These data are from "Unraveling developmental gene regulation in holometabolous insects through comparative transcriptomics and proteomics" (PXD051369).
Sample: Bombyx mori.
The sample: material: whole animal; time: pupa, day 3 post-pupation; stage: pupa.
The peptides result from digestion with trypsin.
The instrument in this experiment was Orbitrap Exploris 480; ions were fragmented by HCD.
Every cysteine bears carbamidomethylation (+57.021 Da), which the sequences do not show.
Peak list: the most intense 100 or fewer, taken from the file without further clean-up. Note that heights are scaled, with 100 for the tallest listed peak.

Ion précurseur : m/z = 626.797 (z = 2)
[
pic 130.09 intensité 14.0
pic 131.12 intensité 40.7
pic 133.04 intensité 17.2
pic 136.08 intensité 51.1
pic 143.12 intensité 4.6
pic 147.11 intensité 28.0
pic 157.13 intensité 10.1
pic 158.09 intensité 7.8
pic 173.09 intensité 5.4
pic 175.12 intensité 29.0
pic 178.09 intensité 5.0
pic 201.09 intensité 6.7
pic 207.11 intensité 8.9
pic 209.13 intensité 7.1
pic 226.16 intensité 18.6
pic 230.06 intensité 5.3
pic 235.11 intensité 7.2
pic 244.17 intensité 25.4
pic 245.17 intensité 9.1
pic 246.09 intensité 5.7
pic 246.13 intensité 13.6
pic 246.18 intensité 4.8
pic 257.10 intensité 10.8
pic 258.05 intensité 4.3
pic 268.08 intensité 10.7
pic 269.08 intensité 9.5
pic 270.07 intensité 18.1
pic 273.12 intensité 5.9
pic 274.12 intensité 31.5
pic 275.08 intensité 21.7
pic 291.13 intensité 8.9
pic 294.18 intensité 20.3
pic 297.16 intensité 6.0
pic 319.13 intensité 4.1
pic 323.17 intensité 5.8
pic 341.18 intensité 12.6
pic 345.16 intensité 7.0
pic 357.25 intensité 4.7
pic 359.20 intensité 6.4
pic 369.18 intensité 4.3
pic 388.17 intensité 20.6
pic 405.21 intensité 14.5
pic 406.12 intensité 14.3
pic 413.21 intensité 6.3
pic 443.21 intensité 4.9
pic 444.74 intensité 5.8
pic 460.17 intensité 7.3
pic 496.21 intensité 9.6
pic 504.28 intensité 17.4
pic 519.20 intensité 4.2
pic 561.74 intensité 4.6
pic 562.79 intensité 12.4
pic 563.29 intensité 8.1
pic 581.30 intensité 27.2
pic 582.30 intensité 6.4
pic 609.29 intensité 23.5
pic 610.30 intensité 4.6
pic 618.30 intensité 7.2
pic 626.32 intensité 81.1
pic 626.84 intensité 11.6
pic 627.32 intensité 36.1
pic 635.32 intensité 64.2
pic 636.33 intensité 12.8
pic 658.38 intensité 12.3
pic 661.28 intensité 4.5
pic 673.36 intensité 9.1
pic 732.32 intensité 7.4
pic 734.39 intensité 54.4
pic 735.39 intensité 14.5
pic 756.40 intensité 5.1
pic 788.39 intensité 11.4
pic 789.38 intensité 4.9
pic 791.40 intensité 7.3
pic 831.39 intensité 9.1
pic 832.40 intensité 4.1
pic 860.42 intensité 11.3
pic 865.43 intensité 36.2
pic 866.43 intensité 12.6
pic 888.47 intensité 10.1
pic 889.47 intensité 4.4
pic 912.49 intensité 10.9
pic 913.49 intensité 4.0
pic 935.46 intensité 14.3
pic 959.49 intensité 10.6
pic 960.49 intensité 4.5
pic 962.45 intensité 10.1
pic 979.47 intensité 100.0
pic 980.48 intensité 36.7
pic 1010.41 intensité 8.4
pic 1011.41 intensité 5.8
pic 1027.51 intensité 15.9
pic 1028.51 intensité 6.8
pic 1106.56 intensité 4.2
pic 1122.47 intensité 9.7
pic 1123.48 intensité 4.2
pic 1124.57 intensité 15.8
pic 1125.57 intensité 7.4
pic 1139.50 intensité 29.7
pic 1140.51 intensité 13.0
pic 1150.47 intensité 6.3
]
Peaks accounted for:
mz,ion
175.12,y1 +R
405.21,y3 +TE
504.28,y4 +V
635.32,y5 +M
734.39,y6 +V
865.43,y7 +M
979.47,y8 +N
1139.50,y9 +C
274.12,b2 +IC
388.17,b3 +N
519.20,b4 +M
158.09,y1-NH3
962.45,y8-NH3
1122.47,y9-NH3
561.74,y9-NH3++
246.13,a2
345.16,NMV internal
406.12,CNM internal
133.04,C(cam) immonium
636.33,y5 isotope
735.39,y6 isotope
866.43,y7 isotope
980.48,y8 isotope
1123.48,y9-NH3 isotope
1140.51,y9 isotope
Putative IDs: {"ICNMVMVTER": "99%"}
Formula: C50H89N15O16S3; Bonds covered: 8 of 9; Precursor neutral mass: 1251.579 Da; Order not fixed by the main ion series: T8-E9